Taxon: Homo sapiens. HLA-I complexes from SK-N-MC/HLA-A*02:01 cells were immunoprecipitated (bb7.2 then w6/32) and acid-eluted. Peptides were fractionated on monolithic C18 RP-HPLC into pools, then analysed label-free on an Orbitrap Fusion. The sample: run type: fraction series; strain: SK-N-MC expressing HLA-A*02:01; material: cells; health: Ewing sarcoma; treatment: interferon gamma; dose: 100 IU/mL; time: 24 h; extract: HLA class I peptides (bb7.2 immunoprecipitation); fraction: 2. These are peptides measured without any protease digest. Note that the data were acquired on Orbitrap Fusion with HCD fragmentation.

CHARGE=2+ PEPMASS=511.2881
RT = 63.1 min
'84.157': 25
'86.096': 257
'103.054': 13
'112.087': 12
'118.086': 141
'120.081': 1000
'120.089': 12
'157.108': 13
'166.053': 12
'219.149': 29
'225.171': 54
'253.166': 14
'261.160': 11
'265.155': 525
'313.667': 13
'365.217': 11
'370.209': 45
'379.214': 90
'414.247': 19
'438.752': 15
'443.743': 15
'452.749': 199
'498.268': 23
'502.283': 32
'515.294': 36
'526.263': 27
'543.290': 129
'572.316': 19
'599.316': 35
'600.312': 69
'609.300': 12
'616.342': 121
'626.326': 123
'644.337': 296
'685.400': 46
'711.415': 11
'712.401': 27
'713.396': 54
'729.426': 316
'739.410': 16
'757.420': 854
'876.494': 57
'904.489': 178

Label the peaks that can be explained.
immonium L/I 86.096; immonium R-NH3 112.087; y1 118.086; immonium F 120.081; b2-NH3 253.166; int IF 261.160; y2 265.155; b6-H2O^2 313.667; b7-H2O^2 370.209; b7^2 379.214; b4 414.247; b8-H2O^2 443.743; b8^2 452.749; prec-H2O^2 502.283; a5 515.294; b5-NH3 526.263; b5 543.290; a6 616.342; b6-H2O 626.326; b6 644.337; a7 729.426; b7-H2O 739.410; b7 757.420; a8 876.494; b8 904.489

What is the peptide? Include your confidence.
  RISGETIFV | probable
  RISADTIFV | unlikely
The evidence is split between these peptides.

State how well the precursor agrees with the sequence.
The theoretical m/z is 511.2875, which gives an error of +1.2 ppm.

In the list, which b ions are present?
b4, b5, b6, b7 and b8.